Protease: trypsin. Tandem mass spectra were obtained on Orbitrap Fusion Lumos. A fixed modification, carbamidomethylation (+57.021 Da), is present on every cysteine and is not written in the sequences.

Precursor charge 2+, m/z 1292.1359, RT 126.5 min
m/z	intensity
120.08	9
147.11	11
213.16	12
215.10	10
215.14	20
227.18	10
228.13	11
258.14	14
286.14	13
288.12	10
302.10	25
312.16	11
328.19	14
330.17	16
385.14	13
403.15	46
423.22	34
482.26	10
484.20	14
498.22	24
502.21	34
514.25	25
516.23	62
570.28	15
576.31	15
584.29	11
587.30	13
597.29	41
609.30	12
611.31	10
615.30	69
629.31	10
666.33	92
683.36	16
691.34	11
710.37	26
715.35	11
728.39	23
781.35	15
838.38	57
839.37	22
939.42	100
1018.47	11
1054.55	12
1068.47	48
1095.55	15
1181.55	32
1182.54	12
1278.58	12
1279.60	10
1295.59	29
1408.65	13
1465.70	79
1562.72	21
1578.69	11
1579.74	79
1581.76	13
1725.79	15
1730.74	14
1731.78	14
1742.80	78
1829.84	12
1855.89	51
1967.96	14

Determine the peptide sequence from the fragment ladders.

The uncharged mass of the precursor at m/z 1292.1359 (2+) is 2582.257 Da.

Beginning at water plus a proton (19.018), read the y ions from the C-terminus:
y1 147.11: +128.09 = K
y3 423.22: +276.11 = a gap that fits E + F (order open)
y4 609.30: +186.08 = W
y5 666.33: +57.03 = G
y6 781.35: +115.02 = maybe D
y7 838.38: +57.03 = G
y8 939.42: +101.04 = T
y9 1068.47: +129.05 = E
y10 1181.55: +113.08 = L/I
y11 1295.59: +114.04 = N
y13 1465.70: +170.11 = a gap that fits A + V, or G + L/I (order open)
y14 1579.74: +114.04 = N
y15 1742.80: +163.06 = Y
y16 1855.89: +113.09 = L/I
Last y ion to MH+: 727.37 = residues not identified by this step

b ions: N-terminus first, starting mass one proton (1.007):
b2 215.14: +214.13 = a gap that fits L/I + T (order open)
b3 330.17: +115.03 = D
b? 516.23: +186.06 = a gap that fits W, or A + D, or E + G (order open)
b? 615.30: +99.07 = V
b? 728.39: +113.09 = L/I

From these steps alone: [gap 214.13]D[gap 186.06]VLLYN[gap 170.11]NLETG[gap 115.02]GW[gap 276.11]K. L is written for L/I.

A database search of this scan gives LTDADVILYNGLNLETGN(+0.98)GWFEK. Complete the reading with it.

LT weighs 214.132, for the gap of 214.13.
AD weighs 186.064, for the gap of 186.06.
GL weighs 170.106, for the gap of 170.11.
N(+0.98) weighs 115.027, for the gap of 115.02.
FE weighs 276.111, for the gap of 276.11.
The whole peptide comes to 2582.254 Da, against 2582.257 measured.

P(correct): 0.99
Ions assigned: 147.11 [y1] | 423.22 [y3] | 609.30 [y4] | 666.33 [y5] | 781.35 [y6] | 838.38 [y7] | 939.42 [y8] | 1068.47 [y9] | 1181.55 [y10] | 1295.59 [y11] | 1465.70 [y13] | 1579.74 [y14] | 1742.80 [y15] | 1855.89 [y16] | 215.14 [b2] | 330.17 [b3] | 516.23 [b5] | 615.30 [b6] | 728.39 [b7] | 258.14 [y2-H2O] | 1278.58 [y11-NH3] | 1562.72 [y14-NH3] | 1725.79 [y15-NH3] | 312.16 [b3-H2O] | 498.22 [b5-H2O] | 597.29 [b6-H2O] | 710.37 [b7-H2O] | 587.30 [a6] | 213.16 [internal VI] | 215.10 [internal DV] | 227.18 [internal IL] | 228.13 [internal LN] | 286.14 [internal ADV] | 288.12 [internal TDA] | 302.10 [internal DAD] | 328.19 [internal DVI] | 403.15 [internal TDAD] | 120.08 [immonium F]